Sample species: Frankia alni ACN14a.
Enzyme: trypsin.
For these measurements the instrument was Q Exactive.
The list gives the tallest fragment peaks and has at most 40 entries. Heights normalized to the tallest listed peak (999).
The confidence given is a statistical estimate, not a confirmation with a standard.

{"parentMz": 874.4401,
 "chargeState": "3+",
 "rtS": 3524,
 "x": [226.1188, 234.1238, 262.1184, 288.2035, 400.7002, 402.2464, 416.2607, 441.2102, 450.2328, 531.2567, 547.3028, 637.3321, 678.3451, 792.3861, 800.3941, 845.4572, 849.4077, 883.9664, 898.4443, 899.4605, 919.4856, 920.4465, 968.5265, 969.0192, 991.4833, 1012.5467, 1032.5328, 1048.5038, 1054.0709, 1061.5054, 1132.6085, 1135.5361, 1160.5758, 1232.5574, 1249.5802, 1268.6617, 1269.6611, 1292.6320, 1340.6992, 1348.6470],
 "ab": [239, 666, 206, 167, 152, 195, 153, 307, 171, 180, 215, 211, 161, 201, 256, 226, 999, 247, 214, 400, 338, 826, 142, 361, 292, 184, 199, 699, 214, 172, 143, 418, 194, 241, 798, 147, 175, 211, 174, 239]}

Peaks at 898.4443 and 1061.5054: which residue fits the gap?
Gap of 163.0611 observed, consistent with residue mass 163.0633 for tyrosine (Y).

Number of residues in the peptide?
Residues: 24.

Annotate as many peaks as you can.
m/z 226.1188: PQ internal
m/z 234.1238: a2
m/z 262.1184: b2
m/z 288.2035: y2
m/z 416.2607: y3
m/z 441.2102: PQTN internal
m/z 547.3028: y4
m/z 637.3321: PQTNPV internal
m/z 678.3451: y5
m/z 792.3861: y6
m/z 849.4077: y7
m/z 898.4443: b8
m/z 920.4465: y8
m/z 991.4833: y9
m/z 1048.5038: y10
m/z 1061.5054: b9
m/z 1135.5361: y11
m/z 1160.5758: b10
m/z 1232.5574: y12-NH3
m/z 1249.5802: y12
m/z 1348.6470: y13

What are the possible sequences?
NFPQTNPVYVLVNSGAAGNMMQIR - 99%